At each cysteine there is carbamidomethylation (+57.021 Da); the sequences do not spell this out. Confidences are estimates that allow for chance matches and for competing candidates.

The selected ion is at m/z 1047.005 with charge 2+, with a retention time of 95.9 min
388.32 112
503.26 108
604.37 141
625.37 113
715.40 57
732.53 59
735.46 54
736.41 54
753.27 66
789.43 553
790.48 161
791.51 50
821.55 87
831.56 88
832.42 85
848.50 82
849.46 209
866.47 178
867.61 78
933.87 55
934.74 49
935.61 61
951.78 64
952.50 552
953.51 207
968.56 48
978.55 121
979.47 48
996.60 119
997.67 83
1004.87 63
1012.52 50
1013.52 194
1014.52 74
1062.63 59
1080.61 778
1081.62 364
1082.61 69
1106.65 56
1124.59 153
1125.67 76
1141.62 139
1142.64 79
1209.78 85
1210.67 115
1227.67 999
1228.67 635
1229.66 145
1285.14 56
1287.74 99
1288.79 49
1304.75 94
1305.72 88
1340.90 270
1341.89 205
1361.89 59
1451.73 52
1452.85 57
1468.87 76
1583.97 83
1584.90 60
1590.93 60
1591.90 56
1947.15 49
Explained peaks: {"y4": 388.32, "y5 +N(+0.98)": 503.26, "y6 +T": 604.37, "y7 +Q": 732.53, "y8 +G": 789.43, "y9 +Y": 952.50, "y11 +GA": 1080.61, "y12 +F": 1227.67, "y13 +I": 1340.90, "y14 +Q": 1468.87, "y15 +D": 1583.97, "b5": 625.37, "b6 +Q": 753.27, "b7 +I": 866.47, "b8 +F": 1013.52, "b10 +GA": 1141.62, "b11 +Y": 1304.75, "b14 +GQT": 1590.93, "b18": 1947.15, "y7-NH3": 715.40, "y9-NH3": 935.61, "y11-H2O": 1062.63, "y12-NH3": 1210.67, "y14-NH3": 1451.73, "b6-H2O": 735.46, "b7-H2O": 848.50, "b7-NH3": 849.46, "b8-NH3": 996.60, "b10-NH3": 1124.59, "b11-NH3": 1287.74, "y8 iso1": 790.48, "b7 iso1": 867.61, "y9 iso1": 953.51, "b8-NH3 iso1": 997.67, "b8 iso1": 1014.52, "y11 iso1": 1081.62, "b10-NH3 iso1": 1125.67, "b10 iso1": 1142.64, "y12 iso1": 1228.67, "b11-NH3 iso1": 1288.79, "b11 iso1": 1305.72, "y13 iso1": 1341.89, "y14-NH3 iso1": 1452.85, "y15 iso1": 1584.90, "b14 iso1": 1591.90}
Leading candidate: FTNFDQIFGAYGQTN(+0.98)GAIK (prob. 0.95)
PTMs: deamidation on N15 | Bond coverage: 12 of 18 | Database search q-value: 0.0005 | Taxon: Mesomycoplasma hyopneumoniae | Neutral mass: 2091.995 Da

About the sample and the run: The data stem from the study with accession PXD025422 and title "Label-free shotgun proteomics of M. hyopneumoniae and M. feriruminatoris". The study covers Mesomycoplasma hyopneumoniae 232 and Mycoplasma feriruminatoris. Sample conditions: strain: 232; material: cells; medium: Hayflick medium without glucose with 0.5% sodium pyruvate; time: 48 h growth. Proteolytic enzyme: trypsin. How were the spectra acquired? On LTQ Orbitrap Velos, using CID. Expect fragment mass errors of up to 0.5 m/z.